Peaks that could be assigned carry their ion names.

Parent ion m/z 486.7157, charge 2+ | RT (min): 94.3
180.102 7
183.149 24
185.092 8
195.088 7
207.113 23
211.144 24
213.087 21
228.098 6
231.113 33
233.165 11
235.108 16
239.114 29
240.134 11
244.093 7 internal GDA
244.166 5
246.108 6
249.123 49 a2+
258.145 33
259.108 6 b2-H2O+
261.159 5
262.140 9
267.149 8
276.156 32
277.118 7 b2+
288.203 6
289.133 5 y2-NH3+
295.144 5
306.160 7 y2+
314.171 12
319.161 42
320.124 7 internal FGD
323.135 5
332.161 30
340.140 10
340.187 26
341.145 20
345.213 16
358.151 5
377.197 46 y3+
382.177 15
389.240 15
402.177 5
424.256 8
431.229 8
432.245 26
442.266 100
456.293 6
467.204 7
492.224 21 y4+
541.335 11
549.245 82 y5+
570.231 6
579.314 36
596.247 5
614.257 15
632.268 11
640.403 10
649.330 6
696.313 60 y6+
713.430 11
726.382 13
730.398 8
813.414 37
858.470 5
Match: EFFGDAMR, firm, 99%
Modifications: none | Chemical formula: C43H61N11O13S | Precursor error: -0.3 ppm | Cleavages seen: 5 of 7
Probable second peptide in the scan: SASFFIGDK [z=2] - 246.108 (b3+); 262.140 (y2+); 319.161 (y3+); 432.245 (y4+); 579.314 (y5+); 726.382 (y6+); 813.414 (y7+)

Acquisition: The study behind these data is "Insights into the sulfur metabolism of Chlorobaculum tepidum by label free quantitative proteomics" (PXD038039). The sample originates from Chlorobaculum tepidum TLS. Conditions of this sample: material: whole cell lysate; time: 40 hours post incubation. The enzyme used for digestion was trypsin. Fragmented using HCD.